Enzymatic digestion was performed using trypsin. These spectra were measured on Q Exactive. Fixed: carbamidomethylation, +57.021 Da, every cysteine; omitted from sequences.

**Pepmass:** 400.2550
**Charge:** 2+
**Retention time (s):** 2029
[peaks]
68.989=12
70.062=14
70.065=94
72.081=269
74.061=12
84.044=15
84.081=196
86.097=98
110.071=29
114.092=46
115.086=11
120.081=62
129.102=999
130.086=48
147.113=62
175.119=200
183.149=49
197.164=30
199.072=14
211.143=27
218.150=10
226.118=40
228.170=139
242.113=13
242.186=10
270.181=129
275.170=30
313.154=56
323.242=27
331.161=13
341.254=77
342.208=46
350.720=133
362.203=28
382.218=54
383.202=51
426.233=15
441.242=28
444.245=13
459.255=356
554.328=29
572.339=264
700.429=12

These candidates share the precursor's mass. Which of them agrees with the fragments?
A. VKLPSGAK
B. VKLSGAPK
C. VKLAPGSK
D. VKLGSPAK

Best fit: A
Matched b and y ions by option: 10 for A, 7 for B, 7 for C and 8 for D.

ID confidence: very strong, 99%
Peaks accounted for: 70.065 = immonium P | 72.081 = immonium V | 84.081 = immonium K-NH3 | 86.097 = immonium L/I | 129.102 = y1-H2O | 130.086 = y1-NH3 | 147.113 = y1 | 211.143 = b2-NH3 | 218.150 = y2 | 228.170 = b2 | 242.113 = PSG internal | 242.186 = KL internal | 275.170 = y3 | 323.242 = b3-H2O | 341.254 = b3 | 342.208 = y7-NH3++ | 350.720 = y7++ | 362.203 = y4 | 441.242 = y5-H2O | 459.255 = y5 | 554.328 = y6-H2O | 572.339 = y6 | 700.429 = y7